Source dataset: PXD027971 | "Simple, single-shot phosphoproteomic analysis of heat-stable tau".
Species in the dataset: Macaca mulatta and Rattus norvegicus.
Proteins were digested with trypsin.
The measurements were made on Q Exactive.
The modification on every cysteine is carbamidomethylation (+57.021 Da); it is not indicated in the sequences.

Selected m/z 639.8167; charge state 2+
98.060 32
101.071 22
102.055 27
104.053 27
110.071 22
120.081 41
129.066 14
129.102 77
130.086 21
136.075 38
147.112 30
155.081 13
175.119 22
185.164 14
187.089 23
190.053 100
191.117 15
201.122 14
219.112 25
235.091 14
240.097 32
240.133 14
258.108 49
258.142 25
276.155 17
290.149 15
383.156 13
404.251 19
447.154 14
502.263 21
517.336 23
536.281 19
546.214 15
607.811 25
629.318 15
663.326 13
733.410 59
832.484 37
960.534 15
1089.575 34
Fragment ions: y1 = 147.112, y2 = 276.155, y3 = 404.251, y4 = 517.336, y6 = 733.410, y7 = 832.484, y8 = 960.534, y9 = 1089.575, b1 = 190.053, b3 = 447.154, y1-H2O = 129.102, y1-NH3 = 130.086, y2-H2O = 258.142, y9-H2O²⁺ = 536.281, b3-CH4SO = 383.156, parent-CH4SO²⁺ = 607.811, int. EQ-H2O = 240.097, int. EQ = 258.108, Q immonium = 101.071, E immonium = 102.055, M immonium = 104.053
Possible identities: {"(+42.01)-M(+15.99)EQVSELKEK": 0.99}
Mods: acetylation on the N-terminus and oxidation on M1 | Calculated monoisotopic mass: 1277.6173 Da | Explained intensity: 64% | Bond coverage: 8 of 9 | From protein: Stress-induced-phosphoprotein 1 (STIP1, H9Z4N7) | Residues: 1-10 | Species: Macaca mulatta | Precursor neutral mass: 1277.619 Da